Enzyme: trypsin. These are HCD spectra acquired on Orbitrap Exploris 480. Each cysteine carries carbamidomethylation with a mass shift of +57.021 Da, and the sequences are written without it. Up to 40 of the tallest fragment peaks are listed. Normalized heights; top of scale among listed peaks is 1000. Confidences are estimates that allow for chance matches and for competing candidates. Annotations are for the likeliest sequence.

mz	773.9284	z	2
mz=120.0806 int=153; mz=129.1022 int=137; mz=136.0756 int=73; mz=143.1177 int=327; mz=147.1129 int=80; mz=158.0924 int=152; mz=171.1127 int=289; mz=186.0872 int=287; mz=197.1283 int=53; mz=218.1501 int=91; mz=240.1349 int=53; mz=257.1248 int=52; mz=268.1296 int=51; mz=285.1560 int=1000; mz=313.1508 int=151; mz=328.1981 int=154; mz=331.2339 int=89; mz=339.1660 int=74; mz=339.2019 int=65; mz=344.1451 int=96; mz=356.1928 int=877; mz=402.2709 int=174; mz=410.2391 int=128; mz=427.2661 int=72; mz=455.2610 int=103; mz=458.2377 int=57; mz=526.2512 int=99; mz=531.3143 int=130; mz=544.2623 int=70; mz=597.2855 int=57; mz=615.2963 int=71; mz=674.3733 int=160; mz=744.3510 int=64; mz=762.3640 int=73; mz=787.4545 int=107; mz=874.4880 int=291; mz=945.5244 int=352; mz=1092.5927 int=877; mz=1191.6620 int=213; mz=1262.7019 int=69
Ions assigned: 147.1129 y1 +K | 218.1501 y2 +A | 331.2339 y3 +L | 402.2709 y4 +A | 531.3143 y5 +E | 674.3733 y6 +E[Methyl] | 787.4545 y7 +I | 874.4880 y8 +S | 945.5244 y9 +A | 1092.5927 y10 +F | 1191.6620 y11 +V | 1262.7019 y12 +A | 171.1127 b2 +AV | 285.1560 b3 +N | 356.1928 b4 +A | 455.2610 b5 +V | 129.1022 y1-H2O | 268.1296 b3-NH3 | 339.1660 b4-NH3 | 143.1177 a2 | 328.1981 a4 | 427.2661 a5 | 158.0924 NA-CO internal | 186.0872 NA internal | 344.1451 E[Methyl]EA internal | 120.0806 Imm-F
Likeliest peptide: AVNAVFASIE[Methyl]EALAK
Est. probability: 85%
Other contenders: none
Modified residues: methylation on E10; Formula: C70H115N17O22; Mass error: +1.3 ppm; Measured neutral mass: 1545.842 Da